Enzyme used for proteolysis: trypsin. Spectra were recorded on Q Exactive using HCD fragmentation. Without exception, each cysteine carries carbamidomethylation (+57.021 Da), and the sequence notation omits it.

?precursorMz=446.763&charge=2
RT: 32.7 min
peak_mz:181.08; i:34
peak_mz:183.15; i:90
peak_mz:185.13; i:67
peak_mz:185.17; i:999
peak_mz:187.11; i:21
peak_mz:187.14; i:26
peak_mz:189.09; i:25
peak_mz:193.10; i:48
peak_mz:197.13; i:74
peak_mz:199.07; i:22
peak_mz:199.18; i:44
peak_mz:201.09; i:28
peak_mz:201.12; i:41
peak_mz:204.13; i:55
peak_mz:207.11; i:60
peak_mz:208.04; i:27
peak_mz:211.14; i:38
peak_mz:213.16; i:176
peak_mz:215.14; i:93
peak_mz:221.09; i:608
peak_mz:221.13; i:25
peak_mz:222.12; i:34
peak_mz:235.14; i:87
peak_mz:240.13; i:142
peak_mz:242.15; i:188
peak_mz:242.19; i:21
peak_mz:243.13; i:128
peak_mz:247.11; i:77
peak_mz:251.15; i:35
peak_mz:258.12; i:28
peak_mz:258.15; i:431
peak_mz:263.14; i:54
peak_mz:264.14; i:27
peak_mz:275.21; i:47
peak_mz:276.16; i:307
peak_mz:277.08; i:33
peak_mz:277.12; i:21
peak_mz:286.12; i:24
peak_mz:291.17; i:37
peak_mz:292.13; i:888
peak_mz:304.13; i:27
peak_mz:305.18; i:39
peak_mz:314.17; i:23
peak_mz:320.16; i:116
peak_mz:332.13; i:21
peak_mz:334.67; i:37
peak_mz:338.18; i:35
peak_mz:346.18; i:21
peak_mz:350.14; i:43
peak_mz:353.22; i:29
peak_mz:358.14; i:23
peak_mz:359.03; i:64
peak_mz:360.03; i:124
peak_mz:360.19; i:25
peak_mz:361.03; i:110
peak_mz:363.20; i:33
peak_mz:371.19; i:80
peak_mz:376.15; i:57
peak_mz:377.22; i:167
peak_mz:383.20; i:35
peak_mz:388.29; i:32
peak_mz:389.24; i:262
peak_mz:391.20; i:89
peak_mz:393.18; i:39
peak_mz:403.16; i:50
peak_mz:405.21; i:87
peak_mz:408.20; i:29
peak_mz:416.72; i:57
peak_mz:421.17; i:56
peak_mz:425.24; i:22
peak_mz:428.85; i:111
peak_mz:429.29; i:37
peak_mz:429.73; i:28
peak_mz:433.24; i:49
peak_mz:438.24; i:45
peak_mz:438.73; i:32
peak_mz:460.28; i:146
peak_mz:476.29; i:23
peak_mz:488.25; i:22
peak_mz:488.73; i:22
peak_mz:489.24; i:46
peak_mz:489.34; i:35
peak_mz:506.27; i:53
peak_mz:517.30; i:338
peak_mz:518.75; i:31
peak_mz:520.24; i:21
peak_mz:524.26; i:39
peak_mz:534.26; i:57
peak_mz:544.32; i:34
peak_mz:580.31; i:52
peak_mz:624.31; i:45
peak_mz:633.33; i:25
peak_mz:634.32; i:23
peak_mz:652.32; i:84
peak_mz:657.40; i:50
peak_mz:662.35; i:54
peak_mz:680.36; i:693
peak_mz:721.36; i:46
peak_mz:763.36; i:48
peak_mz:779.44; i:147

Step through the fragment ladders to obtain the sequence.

Precursor: m/z 446.763; charge: 2+; neutral mass: 891.511 Da.

y series | from C-terminus | start H2O + H+ (19.018):
y2 276.16: +257.14 = a gap (could be E + K, or R + T, in either order)
y3 389.24: +113.08 = L/I
y4 460.28: +71.04 = A
y5 517.30: +57.02 = G
y6 680.36: +163.06 = Y
y7 779.44: +99.08 = V
From the last y ion up to MH+: 113.08 = L/I

Start at 1.007 (a proton) and follow the b series from the N-terminus:
b2 213.16: +212.15 = a gap (could be L/I + V, in either order)
b4 433.24: +220.08 = a gap (could be G + Y, in either order)

Together the steps give LVYGAL[257.14], with each open stretch written as its mass. I and L are not distinguished.

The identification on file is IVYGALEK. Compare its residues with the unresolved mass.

The gap of 257.14 is EK, calculated 257.138.
The whole peptide comes to 891.507 Da, against 891.511 measured.

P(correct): 0.99
Labelled peaks: {"a2": 185.17, "int YGA": 292.13, "y6": 680.36, "y2-H2O": 258.15, "y5": 517.30, "y2": 276.16, "y3": 389.24, "int GAL": 242.15, "b2": 213.16, "y7": 779.44, "y4": 460.28, "int VYG": 320.16, "int VYGA": 391.20, "int YGAL": 405.21, "int GALE": 371.19, "y6-H2O": 662.35, "b4": 433.24, "int ALE": 314.17}